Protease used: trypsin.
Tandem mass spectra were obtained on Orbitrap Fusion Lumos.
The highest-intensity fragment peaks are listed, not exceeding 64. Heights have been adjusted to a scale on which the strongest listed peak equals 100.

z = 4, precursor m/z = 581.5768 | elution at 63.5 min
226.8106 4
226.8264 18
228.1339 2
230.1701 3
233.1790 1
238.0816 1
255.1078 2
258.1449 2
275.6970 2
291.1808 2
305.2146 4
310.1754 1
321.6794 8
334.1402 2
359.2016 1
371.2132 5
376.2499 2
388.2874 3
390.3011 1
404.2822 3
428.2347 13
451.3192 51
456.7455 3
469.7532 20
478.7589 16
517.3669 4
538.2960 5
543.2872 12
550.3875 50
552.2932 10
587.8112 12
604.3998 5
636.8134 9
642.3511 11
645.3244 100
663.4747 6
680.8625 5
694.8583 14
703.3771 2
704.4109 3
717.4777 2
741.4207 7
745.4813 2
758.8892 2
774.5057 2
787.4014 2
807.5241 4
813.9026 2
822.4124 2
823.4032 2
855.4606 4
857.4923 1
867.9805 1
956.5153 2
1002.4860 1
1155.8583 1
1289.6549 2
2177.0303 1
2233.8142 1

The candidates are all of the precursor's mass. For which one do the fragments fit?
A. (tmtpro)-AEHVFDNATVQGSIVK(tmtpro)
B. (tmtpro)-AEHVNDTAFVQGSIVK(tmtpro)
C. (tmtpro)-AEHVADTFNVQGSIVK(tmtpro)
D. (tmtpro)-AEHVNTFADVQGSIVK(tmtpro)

The answer is D.

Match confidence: 0.99
Annotation:
internal-VQ: 228.13
internal-GSI: 258.14
y2++: 275.70
intact tag: 305.21
b3++: 321.68
internal-FAD: 334.14
b4++: 371.21
b1: 376.25
b5++: 428.23
y1: 451.32
b6-H2O++: 469.75
b6++: 478.76
b7-H2O++: 543.29
y2: 550.39
b7++: 552.29
b8++: 587.81
b9-NH3++: 636.81
b3: 642.35
b9++: 645.32
y3: 663.47
b10++: 694.86
b4: 741.42
b11++: 758.89
b12++: 787.40
y5: 807.52
b5: 855.46
b6: 956.52